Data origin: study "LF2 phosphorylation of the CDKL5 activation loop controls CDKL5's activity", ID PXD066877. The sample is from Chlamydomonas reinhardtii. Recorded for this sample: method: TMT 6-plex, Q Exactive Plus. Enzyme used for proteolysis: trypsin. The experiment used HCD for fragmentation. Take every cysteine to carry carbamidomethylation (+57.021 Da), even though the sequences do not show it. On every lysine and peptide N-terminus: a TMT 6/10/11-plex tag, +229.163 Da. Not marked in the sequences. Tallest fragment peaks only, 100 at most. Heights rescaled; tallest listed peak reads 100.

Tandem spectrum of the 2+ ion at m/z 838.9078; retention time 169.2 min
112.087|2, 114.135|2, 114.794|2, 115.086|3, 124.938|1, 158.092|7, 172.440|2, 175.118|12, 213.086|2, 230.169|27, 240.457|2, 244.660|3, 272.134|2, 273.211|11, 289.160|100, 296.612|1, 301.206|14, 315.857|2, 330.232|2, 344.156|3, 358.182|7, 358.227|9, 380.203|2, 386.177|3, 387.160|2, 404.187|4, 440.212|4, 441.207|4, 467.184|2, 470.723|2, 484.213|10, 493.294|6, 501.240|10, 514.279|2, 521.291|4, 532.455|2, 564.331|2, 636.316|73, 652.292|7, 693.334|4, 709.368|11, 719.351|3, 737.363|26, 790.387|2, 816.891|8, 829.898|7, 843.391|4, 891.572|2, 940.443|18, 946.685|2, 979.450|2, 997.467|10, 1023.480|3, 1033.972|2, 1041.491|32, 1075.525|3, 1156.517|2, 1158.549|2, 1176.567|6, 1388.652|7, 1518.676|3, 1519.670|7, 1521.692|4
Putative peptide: AGYDTPPSGTPDGGR
How sure: 99%
Next best: none found
Calculated mass: 1675.8005 Da
Precursor error: +0.3 ppm
Explained intensity: 82%
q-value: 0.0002
From protein: CCDC113/CCDC96 coiled-coil domain-containing protein (CHLRE_03g160050v5, A0A2K3DWC0)
Order taken from the database: P7-G9
Interpreted peaks: 112.087 -> imm. R-NH3; 158.092 -> y(1)-NH3; 175.118 -> y(1); 213.086 -> PD internal; 230.169 -> tag ion; 272.134 -> y(3)-NH3; 273.211 -> a(1); 289.160 -> y(3); 301.206 -> b(1); 330.232 -> a(2); 358.227 -> b(2); 386.177 -> y(4)-H2O; 387.160 -> y(4)-NH3; 404.187 -> y(4); 440.212 -> PPSGT internal; 470.723 -> y(10)^2+; 484.213 -> y(5)-NH3; 493.294 -> a(3); 501.240 -> y(5); 521.291 -> b(3); 636.316 -> b(4); 709.368 -> a(5); 719.351 -> b(5)-H2O; 737.363 -> b(5); 829.898 -> prec-H2O^2+; 843.391 -> y(9); 940.443 -> y(10); 1023.480 -> y(11)-H2O; 1041.491 -> y(11); 1075.525 -> b(9); 1156.517 -> y(12); 1158.549 -> b(10)-H2O; 1176.567 -> b(10); 1388.652 -> b(12)